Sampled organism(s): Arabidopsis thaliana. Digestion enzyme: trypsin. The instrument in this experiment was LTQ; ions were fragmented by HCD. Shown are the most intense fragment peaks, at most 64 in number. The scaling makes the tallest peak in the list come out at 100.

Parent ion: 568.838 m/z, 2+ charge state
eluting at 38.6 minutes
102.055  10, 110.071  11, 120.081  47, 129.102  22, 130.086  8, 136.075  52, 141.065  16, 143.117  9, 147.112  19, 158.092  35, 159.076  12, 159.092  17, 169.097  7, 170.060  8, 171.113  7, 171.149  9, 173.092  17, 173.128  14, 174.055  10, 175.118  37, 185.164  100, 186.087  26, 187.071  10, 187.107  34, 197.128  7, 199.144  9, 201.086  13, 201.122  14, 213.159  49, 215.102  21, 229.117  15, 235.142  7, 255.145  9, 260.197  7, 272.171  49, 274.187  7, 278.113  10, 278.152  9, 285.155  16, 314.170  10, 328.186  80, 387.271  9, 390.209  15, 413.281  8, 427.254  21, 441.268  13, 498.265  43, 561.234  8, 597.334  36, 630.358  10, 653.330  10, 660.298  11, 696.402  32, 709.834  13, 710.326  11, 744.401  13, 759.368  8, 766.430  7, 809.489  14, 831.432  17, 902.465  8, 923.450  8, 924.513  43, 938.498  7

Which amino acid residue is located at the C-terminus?
That is arginine (R).

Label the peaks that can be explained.
y1+ +R: 175.118
y2+ +P: 272.171
y4+ +PE: 498.265
y5+ +V: 597.334
y6+ +V: 696.402
y7+ +L: 809.489
y8+ +D: 924.513
b2+ +LV: 213.159
b3+ +D: 328.186
b4+ +L: 441.268
y1-NH3+: 158.092
y2-NH3+: 255.145
a2+: 185.164
internal VV-CO: 171.149
internal VD-CO: 187.107
internal VP: 197.128
internal VV: 199.144
internal DL-CO: 201.122
internal VD: 215.102
internal DL: 229.117
immonium E: 102.055

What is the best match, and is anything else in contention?
LVDLVVPEPR (confident)
Likely also present: VLDVVYNASNNELVR/3 at m/z 568.97, with y2+ 274.187, y3+ 387.271, b4+ 427.254, y5+ 630.358, y6+ 744.401, y7+ 831.432, y8+ 902.465